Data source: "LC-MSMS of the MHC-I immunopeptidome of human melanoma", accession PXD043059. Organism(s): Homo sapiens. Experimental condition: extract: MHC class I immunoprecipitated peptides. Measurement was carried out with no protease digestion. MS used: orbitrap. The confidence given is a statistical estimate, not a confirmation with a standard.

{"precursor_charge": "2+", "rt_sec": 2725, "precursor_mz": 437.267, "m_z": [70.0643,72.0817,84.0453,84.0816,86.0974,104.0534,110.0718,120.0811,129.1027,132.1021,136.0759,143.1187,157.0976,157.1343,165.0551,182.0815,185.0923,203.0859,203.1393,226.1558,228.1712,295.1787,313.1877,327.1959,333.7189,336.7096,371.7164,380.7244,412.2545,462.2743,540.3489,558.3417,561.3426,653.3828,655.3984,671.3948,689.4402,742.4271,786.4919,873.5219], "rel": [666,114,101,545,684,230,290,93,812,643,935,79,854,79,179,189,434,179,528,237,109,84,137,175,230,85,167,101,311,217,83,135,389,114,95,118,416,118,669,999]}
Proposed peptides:
  SPKVKMAL - 99%
Formula: C39H72N10O10S
Cleavages seen: 7 of 7
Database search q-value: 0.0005
From protein: Double-strand-break repair protein rad21 homolog (RAD21, O60216)
Residues: 46-53
Protein's organism: Homo sapiens
Order not shown by the fragments: none
Interpreted peaks: precursor = 873.52 | a2 = 157.10 | immonium L/I = 86.10 | y7 = 786.49 | immonium P = 70.06 | y1 = 132.10 | immonium K-NH3 = 84.08 | y2 = 203.14 | b2 = 185.09 | y6 = 689.44 | y5 = 561.34 | b4 = 412.25 | internal-PK = 226.16 | immonium M = 104.05 | y4 = 462.27 | internal-MA = 203.09 | b6-H2O^2+ = 327.20 | b7^2+ = 371.72 | b3 = 313.19 | b6 = 671.39 | b7 = 742.43 | immonium V = 72.08 | b6-H2O = 653.38 | internal-KV = 228.17 | internal-PKVKMA = 655.40 | y6-NH3^2+ = 336.71 | b3-H2O = 295.18 | b5 = 540.35